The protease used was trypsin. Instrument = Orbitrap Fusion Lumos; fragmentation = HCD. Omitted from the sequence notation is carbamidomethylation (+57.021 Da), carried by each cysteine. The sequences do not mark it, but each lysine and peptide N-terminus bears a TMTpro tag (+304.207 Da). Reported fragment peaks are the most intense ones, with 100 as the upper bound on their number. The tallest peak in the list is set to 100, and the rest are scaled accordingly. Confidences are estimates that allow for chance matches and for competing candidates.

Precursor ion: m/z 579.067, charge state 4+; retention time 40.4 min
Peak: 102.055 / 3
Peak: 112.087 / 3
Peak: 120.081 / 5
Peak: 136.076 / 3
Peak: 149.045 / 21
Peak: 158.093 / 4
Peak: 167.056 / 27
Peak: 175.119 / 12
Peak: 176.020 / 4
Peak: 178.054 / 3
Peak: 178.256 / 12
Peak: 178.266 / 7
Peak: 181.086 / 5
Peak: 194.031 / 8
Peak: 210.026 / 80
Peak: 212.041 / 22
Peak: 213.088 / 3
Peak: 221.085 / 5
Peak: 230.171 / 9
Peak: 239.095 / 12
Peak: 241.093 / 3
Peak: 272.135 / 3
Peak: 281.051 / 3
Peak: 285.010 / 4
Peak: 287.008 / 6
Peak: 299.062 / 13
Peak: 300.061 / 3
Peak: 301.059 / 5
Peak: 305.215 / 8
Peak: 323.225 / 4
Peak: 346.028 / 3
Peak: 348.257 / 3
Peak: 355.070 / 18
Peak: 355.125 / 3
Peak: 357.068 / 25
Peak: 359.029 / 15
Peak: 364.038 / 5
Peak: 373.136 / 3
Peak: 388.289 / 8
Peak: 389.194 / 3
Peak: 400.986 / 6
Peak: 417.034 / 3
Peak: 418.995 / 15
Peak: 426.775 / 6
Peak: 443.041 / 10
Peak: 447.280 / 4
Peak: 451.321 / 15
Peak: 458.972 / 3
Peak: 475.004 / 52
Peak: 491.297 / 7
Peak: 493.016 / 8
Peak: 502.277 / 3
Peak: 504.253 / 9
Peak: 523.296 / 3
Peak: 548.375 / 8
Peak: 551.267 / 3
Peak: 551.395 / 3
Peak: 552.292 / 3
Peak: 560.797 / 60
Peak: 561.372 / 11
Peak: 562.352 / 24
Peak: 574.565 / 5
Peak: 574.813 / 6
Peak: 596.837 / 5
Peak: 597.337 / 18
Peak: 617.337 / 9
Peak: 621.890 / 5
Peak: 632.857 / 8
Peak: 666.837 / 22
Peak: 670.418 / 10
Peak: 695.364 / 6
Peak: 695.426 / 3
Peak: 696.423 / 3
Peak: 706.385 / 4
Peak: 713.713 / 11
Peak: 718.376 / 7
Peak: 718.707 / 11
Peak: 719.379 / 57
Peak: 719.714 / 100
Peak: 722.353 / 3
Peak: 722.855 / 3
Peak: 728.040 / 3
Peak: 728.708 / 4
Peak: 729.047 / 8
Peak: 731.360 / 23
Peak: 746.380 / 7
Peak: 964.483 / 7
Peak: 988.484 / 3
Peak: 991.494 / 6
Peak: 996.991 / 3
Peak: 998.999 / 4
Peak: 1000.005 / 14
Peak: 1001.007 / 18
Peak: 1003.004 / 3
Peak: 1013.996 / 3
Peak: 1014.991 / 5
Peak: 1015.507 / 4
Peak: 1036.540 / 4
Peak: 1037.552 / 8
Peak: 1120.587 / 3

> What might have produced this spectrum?
KDEPDAFRELGTGNR
How sure: 99%

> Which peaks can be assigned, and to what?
{"102.06": "imm(E)", "112.09": "imm(R-17)", "120.08": "imm(F)", "158.09": "y1-17", "175.12": "y1", "272.14": "y2-17", "305.22": "intact tag", "426.78": "b2^2+", "491.30": "b3^2+", "504.25": "y5", "523.30": "b8^3+", "560.80": "y10^2+", "574.57": "prec-18^4+", "574.81": "prec-17^4+", "597.34": "b5^2+", "617.34": "y6", "632.86": "b6^2+", "666.84": "y12^2+", "706.39": "b7^2+", "713.71": "b14^3+", "722.35": "y13-18^2+", "722.86": "y13-18^2+ M+1", "731.36": "y13^2+", "746.38": "y7", "1120.59": "y10"}

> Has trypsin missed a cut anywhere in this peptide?
2 (after K1 and R8).

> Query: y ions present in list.
y1, y5, y6, y7, y10, y12 and y13.

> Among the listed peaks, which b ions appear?
b2, b3, b5, b6, b7, b8 and b14.

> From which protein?
Prolyl 4-hydroxylase subunit alpha-1 (P4ha1, Q60715), residues 435 to 449.